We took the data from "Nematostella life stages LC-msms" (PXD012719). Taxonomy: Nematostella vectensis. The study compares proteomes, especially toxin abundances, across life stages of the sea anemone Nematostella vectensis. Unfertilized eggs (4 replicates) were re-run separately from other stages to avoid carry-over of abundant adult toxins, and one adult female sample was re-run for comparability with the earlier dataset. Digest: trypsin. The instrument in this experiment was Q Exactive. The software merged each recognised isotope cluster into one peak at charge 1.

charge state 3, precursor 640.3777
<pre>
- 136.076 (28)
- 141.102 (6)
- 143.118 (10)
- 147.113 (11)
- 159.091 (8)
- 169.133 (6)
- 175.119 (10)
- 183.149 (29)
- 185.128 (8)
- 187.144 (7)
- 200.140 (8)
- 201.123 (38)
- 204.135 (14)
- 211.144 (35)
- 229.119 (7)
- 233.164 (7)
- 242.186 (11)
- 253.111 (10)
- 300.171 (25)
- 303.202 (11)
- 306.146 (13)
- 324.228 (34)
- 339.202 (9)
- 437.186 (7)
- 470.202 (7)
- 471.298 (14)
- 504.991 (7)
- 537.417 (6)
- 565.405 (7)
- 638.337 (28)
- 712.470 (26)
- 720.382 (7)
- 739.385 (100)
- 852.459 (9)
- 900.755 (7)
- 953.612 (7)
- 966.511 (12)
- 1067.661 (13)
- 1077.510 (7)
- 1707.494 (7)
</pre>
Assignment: KIPLIFLQNITGFMVGK (prob. 99%)
Chemical formula: C92H151N21O21S; Error: -0.1 ppm; Cleavages seen: 10 of 16; Organism: Nematostella vectensis
Assignments:
- 147.113: y1
- 183.149: int(IP-CO)
- 204.135: y2
- 211.144: int(IP)
- 242.186: b2
- 303.202: y3
- 306.146: int(TGF)
- 324.228: int(IPL)
- 437.186: int(TGFM)
- 471.298: int(PLIF)
- 565.405: b5
- 638.337: y6
- 712.470: b6
- 739.385: y7
- 852.459: y8
- 953.612: b8
- 966.511: y9
- 1067.661: b9